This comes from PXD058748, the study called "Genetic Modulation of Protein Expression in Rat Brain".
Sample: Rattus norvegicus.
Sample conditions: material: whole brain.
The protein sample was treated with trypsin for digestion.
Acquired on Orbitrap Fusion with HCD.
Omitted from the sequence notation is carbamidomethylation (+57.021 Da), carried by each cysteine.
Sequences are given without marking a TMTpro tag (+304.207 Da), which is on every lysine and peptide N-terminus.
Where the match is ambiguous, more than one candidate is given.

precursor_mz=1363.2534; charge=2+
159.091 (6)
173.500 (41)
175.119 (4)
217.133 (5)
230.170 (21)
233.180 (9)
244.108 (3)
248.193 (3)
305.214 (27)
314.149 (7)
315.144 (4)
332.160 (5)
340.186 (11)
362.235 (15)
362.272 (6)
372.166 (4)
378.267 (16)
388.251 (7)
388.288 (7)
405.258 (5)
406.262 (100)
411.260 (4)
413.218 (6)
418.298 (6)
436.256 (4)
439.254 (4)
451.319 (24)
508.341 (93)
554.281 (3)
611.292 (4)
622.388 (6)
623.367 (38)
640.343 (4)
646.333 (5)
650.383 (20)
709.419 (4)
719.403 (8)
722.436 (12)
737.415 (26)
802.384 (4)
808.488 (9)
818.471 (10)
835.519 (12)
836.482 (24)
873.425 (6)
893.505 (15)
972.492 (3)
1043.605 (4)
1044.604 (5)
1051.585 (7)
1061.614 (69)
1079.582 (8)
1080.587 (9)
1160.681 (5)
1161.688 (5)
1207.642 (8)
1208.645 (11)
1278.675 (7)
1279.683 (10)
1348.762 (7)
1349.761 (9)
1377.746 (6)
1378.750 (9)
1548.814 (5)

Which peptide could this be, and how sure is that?
#1 TPFSVGWQAVSTVPELVDGK - 0.99

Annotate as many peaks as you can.
| m/z | ion |
|---|---|
| 451.319 | y1 +K |
| 508.341 | y2 +G |
| 623.367 | y3 +D |
| 722.436 | y4 +V |
| 835.519 | y5 +L |
| 1061.614 | y7 +PE |
| 1160.681 | y8 +V |
| 1348.762 | y10 +ST |
| 406.262 | b1 +T |
| 650.383 | b3 +PF |
| 737.415 | b4 +S |
| 836.482 | b5 +V |
| 893.505 | b6 +G |
| 1079.582 | b7 +W |
| 1207.642 | b8 +Q |
| 1278.675 | b9 +A |
| 1377.746 | b10 +V |
| 1043.605 | y7-H2O |
| 719.403 | b4-H2O |
| 818.471 | b5-H2O |
| 378.267 | a1 |
| 622.388 | a3 |
| 709.419 | a4 |
| 808.488 | a5 |
| 1051.585 | a7 |
| 244.108 | internal GW |
| 314.149 | internal PFS-H2O |
| 315.144 | internal WQ |
| 332.160 | internal PFS |
| 340.186 | internal PEL |
| 372.166 | internal GWQ |
| 439.254 | internal VPEL |
| 554.281 | internal PELVD |
| 159.091 | imm(W) |
| 305.214 | intact tag |
| 1080.587 | b7 isotope |
| 1161.688 | y8 isotope |
| 1208.645 | b8 isotope |
| 1279.683 | b9 isotope |
| 1349.761 | y10 isotope |
| 1378.750 | b10 isotope |

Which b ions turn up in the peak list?
b1, b3, b4, b5, b6, b7, b8, b9 and b10.